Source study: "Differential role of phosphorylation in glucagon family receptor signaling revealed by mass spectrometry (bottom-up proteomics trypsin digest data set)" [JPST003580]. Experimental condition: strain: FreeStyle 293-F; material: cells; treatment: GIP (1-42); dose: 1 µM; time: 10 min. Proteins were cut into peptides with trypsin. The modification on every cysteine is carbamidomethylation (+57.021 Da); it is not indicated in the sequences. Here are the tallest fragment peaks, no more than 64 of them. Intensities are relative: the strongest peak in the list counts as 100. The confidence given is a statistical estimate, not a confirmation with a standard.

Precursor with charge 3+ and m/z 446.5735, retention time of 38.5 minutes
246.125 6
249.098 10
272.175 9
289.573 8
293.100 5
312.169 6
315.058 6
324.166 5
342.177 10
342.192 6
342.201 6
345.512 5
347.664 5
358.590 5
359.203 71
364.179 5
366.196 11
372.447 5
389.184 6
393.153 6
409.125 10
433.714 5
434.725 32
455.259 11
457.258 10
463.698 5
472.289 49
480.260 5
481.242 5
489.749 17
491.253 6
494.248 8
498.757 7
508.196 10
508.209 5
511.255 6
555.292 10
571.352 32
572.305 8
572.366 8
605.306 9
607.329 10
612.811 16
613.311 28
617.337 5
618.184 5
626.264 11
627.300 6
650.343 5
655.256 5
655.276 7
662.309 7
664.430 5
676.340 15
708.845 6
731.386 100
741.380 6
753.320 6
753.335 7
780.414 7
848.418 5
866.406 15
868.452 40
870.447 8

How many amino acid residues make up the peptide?
It has 11 residues.

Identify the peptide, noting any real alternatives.
* LDLQHCVLPSR (confidence 0.99)

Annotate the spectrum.
- y3, 359.203
- y4, 472.289
- y5, 571.352
- y6, 731.386
- y6^2, 366.196
- y7, 868.452
- y7^2, 434.725
- y8^2, 498.757
- y9^2, 555.292
- y10^2, 612.811
- b3, 342.201
- b5, 607.329
- b7, 866.406
- b7^2, 433.714
- y3-NH3, 342.177
- y4-NH3, 455.259
- y8-H2O^2, 489.749
- b7-H2O, 848.418
- b8-H2O^2, 481.242

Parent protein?
Fanconi anemia group D2 protein (FANCD2, Q9BXW9), residues 305 to 315.

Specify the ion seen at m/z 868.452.
The peak at m/z 868.452 is the ion y7, which here means the last 7 residues (HCVLPSR), charge 1+.